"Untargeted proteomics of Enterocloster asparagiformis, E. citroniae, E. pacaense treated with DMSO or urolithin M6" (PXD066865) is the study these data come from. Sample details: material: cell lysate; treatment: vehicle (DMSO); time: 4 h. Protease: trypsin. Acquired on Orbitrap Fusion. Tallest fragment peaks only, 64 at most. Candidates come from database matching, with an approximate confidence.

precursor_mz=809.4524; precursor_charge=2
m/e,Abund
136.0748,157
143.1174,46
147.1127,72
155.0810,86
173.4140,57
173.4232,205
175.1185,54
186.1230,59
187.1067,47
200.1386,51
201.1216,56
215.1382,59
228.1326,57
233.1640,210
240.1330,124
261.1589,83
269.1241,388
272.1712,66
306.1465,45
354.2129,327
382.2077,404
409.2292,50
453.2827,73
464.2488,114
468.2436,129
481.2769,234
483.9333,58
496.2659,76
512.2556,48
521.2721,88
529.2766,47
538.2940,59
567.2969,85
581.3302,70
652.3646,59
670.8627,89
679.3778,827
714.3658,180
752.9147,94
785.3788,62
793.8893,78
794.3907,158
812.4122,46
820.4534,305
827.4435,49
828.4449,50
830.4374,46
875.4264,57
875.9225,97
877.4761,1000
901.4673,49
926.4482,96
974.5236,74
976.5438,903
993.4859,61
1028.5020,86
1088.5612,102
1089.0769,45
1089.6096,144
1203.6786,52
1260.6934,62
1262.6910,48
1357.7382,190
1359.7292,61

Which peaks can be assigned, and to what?
147.1127 -> y1 +K; 468.2436 -> y4 +SSF; 581.3302 -> y5 +I; 652.3646 -> y6 +A; 820.4534 -> y8 +PA; 877.4761 -> y9 +G; 976.5438 -> y10 +V; 1203.6786 -> y12 +NI; 1260.6934 -> y13 +G; 1357.7382 -> y14 +P; 679.3778 -> y14^2; 752.9147 -> y15^2 +F; 261.1589 -> b2 +IF; 529.2766 -> b5 +PGN; 670.8627 -> y14-NH3^2; 512.2556 -> b5-NH3; 233.1640 -> a2; 155.0810 -> int PG; 200.1386 -> int NI-CO; 201.1216 -> int IS; 228.1326 -> int NI; 240.1330 -> int PAA; 269.1241 -> int PGN; 382.2077 -> int PGNI; 481.2769 -> int PGNIV; 538.2940 -> int PGNIVG

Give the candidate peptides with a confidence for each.
IFPGNIVGPAAISSFK
How sure: near certain
Lower-ranked matches: n/a

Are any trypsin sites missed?
No.